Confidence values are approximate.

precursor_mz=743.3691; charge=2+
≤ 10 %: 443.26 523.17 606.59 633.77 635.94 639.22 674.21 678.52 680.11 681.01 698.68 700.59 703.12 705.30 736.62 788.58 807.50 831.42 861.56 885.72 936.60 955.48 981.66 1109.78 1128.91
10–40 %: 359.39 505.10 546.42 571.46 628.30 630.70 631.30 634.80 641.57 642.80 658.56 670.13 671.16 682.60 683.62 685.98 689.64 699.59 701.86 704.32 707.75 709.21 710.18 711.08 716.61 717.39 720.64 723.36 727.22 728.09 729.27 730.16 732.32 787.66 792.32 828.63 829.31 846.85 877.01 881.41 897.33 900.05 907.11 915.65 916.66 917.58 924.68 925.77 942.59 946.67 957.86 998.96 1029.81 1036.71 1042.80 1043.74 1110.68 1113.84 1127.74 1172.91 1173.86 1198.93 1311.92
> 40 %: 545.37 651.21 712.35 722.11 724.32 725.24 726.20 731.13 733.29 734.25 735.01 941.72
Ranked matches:
1. GQQEQQEIGEALR	confident
PTMs: none | Elemental formula: C60H100N20O24 | Monoisotopic mass: 1484.7219 Da | Precursor neutral mass: 1484.724 Da
Fragment ions: 734.25 [parent-H2O(2+)], 545.37 [y5], 941.72 [b8], 651.21 [y11(2+)], 828.63 [b7], 915.65 [y8], 699.59 [b6], 924.68 [b8-NH3], 1127.74 [b10], 658.56 [y6], 1172.91 [y10], 1043.74 [y9], 787.66 [y7], 359.39 [y3], 925.77 [b8-NH3 13C], 942.59 [b8 13C], 916.66 [y8 13C], 546.42 [y5 13C], 1110.68 [b10-NH3], 1311.92 [b12], 571.46 [b5], 1173.86 [y10 13C], 1128.91 [b10 13C], 700.59 [b6 13C], 788.58 [y7 13C], 1109.78 [b10-H2O], 443.26 [b4], 981.66 [b9-NH3]

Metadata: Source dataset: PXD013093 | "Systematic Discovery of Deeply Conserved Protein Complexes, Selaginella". Material from Selaginella moellendorffii was analysed. Protease used: trypsin. Spectra were acquired on Orbitrap Fusion Lumos. Fragment masses are of low resolution, good to about 0.5 m/z.